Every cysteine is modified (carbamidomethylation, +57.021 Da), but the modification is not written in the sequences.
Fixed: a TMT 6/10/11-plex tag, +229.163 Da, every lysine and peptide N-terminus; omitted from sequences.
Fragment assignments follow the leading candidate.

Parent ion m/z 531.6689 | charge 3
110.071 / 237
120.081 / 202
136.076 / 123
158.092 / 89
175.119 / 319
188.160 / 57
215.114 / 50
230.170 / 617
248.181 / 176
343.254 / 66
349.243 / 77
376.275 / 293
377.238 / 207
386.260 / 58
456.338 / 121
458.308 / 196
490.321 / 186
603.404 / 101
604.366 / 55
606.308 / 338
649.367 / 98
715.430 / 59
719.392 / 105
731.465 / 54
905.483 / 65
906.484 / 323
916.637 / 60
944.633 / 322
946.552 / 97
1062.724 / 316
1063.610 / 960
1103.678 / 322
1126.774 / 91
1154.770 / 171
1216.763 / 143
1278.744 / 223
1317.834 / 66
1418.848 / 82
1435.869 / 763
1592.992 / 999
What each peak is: imm(F) (120.081), imm(Y) (136.076), y1-NH3 (158.092), y1 (175.119), tag ion (230.170), a1 (349.243), b1 (377.238), b2 (490.321), y5 (649.367), internal KPLY (731.465), a4 (916.637), b4 (944.633), y7 (1103.678), a6 (1126.774), b6 (1154.770), y8 (1216.763), b7 (1317.834), p (1592.992)
First choice: FLPKPLYTR, probability 0.99
PTMs: only the fixed ones
Matched intensity: 47%
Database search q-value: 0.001
From protein: Glutathione S-transferase Mu 4 (GSTM4, Q03013)
Position in protein: 203-211
Species: Homo sapiens
Observed mass: 1591.985 Da

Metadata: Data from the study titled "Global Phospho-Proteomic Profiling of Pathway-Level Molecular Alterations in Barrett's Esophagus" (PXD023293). Biological source: Homo sapiens. Experimental condition: material: esophageal biopsy; multiplexed: Barrett's esophagus, paired adjacent normal and non-Barrett's control biopsies. Proteolysis: trypsin. Analysis was carried out on Q Exactive HF-X. Fragments with a clear isotope pattern were recalculated as singly charged ions.